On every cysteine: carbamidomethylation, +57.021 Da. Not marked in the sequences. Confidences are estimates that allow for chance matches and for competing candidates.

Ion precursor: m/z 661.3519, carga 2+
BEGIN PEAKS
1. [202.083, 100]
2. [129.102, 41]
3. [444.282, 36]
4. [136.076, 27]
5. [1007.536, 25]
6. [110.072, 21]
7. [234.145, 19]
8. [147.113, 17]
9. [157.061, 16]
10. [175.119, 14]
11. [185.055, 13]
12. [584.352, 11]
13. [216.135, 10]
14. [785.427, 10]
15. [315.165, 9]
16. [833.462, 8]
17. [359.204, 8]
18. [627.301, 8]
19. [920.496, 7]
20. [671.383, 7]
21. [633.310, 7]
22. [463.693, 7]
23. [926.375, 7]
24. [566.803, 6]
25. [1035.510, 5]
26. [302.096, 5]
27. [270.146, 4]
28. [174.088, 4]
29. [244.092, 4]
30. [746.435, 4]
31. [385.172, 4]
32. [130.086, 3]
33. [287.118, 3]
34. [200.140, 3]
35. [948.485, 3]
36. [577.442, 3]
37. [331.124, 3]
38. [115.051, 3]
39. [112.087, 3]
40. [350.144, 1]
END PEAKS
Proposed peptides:
- SNISSSSSKPISK (0.99)
Mods: none
Monoisotopic mass: 1320.6885 Da
Precursor error: +0.6 ppm
Intensity explained: 62%
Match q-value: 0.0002
Protein match: Glucuronoxylan 4-O-methyltransferase 3 (GXM3, Q9LQ32)
Taxon: Arabidopsis thaliana
Stretches of unproven order: S1-N2, S7-K9, P10-I11
Interpreted peaks:
* 129.102 = y1-H2O
* 130.086 = y1-NH3
* 147.113 = y1
* 174.088 = a2
* 185.055 = b2-NH3
* 202.083 = b2
* 216.135 = y2-H2O
* 234.145 = y2
* 315.165 = b3
* 385.172 = b4-NH3
* 444.282 = y4
* 746.435 = y7
* 833.462 = y8
* 920.496 = y9
* 1007.536 = y10

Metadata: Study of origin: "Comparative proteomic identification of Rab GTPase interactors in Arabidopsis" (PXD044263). Derived from Arabidopsis thaliana. Liquid-grown seedling roots treated with NAA; DTSSP crosslinking, microsome solubilisation in CHAPS, anti-GFP magnetic bead co-IP; short SDS-PAGE, in-gel trypsin digestion; C18 nanoLC 60 min gradient, Q Exactive HF, top-12 HCD. The sample: strain: Col-0; material: roots; treatment: naphthyl acetic acid; dose: 5 µM; time: 3 days after treatment (17 days growth); medium: 0.3x Murashige and Skoog, 1% sucrose, liquid; extract: anti-GFP co-immunoprecipitation of crosslinked microsomes. Digest: trypsin.